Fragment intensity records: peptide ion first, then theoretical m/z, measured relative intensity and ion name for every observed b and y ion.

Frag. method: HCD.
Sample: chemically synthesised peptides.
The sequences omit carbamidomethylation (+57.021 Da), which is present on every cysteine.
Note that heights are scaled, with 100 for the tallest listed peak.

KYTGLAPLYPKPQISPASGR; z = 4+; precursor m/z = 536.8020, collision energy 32
1008.55; 9 "y19++",
913.51; 21 "b17++",
912.49; 51 "y9",
844.49; 39 "b8",
815.44; 9 "y8",
755.92; 27 "y14++",
729.41; 9 "b13++",
707.40; 17 "y13++",
687.38; 28 "y7",
650.85; 53 "y12++",
638.36; 8 "b18+++",
634.36; 79 "b6",
574.29; 27 "y6",
569.32; 38 "y11++",
563.32; 22 "b5",
520.80; 20 "y10++",
504.28; 22 "y14+++",
504.28; 22 "b9++",
487.26; 100 "y5",
456.75; 48 "y9++",
450.23; 10 "b4",
390.21; 19 "y4",
366.21; 15 "b7++",
319.17; 10 "y3",
244.13; 32 "y5++",
175.12; 21 "y1"

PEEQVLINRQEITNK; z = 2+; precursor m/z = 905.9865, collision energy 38
1713.91; 4 "y14",
1584.87; 7 "y13",
1550.82; 5 "b13",
1455.83; 11 "y12",
1449.77; 7 "b12",
1336.69; 34 "b11",
1327.77; 27 "y11",
1228.70; 55 "y10",
1115.62; 32 "y9",
1079.58; 5 "b9",
1002.53; 28 "y8",
888.49; 5 "y7",
696.36; 15 "b6",
668.85; 10 "b11++",
604.33; 4 "y5",
604.33; 4 "b10++",
583.27; 28 "b5",
484.20; 73 "b4",
475.29; 12 "y4",
362.20; 31 "y3",
356.15; 73 "b3",
261.16; 31 "y2",
227.10; 100 "b2",
147.11; 19 "y1"

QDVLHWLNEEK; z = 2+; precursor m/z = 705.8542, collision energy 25
1282.64; 5 "y10",
1264.60; 15 "b10",
1167.62; 17 "y9",
1135.55; 24 "b9",
1068.55; 46 "y8",
1006.51; 6 "b8",
955.46; 92 "y7",
892.47; 16 "b7",
818.40; 100 "y6",
779.38; 18 "b6",
641.82; 18 "y10++",
632.80; 8 "b10++",
632.33; 48 "y5",
593.30; 36 "b5",
584.31; 61 "y9++",
568.28; 5 "b9++",
534.78; 17 "y8++",
519.24; 41 "y4",
503.76; 2 "b8++",
478.24; 42 "y7++",
456.25; 21 "b4",
405.20; 11 "y3",
390.20; 2 "b6++",
343.16; 69 "b3",
297.16; 1 "b5++",
276.16; 58 "y2",
244.09; 40 "b2",
147.11; 32 "y1"

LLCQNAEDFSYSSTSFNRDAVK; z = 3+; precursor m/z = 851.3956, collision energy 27
1723.79; 2 "y15",
1608.77; 4 "y14",
1461.70; 8 "y13",
1374.66; 7 "y12",
1220.05; 5 "y21++",
1211.60; 15 "y11",
1163.51; 93 "y20++",
1124.57; 8 "y10",
1118.48; 2 "b19++",
1083.49; 51 "y19++",
1037.54; 8 "y9",
1019.46; 100 "y18++",
962.44; 59 "y17++",
936.49; 6 "y8",
926.92; 62 "y16++",
862.40; 32 "y15++",
849.46; 5 "y7",
829.39; 3 "b7",
804.89; 27 "y14++",
731.35; 14 "y13++",
702.39; 3 "y6",
700.34; 3 "b6",
687.84; 8 "y12++",
629.31; 3 "b5",
606.30; 7 "y11++",
562.79; 3 "y10++",
515.26; 4 "b4",
387.21; 27 "b3",
317.22; 11 "y3",
246.18; 5 "y2",
227.18; 27 "b2",
147.11; 10 "y1"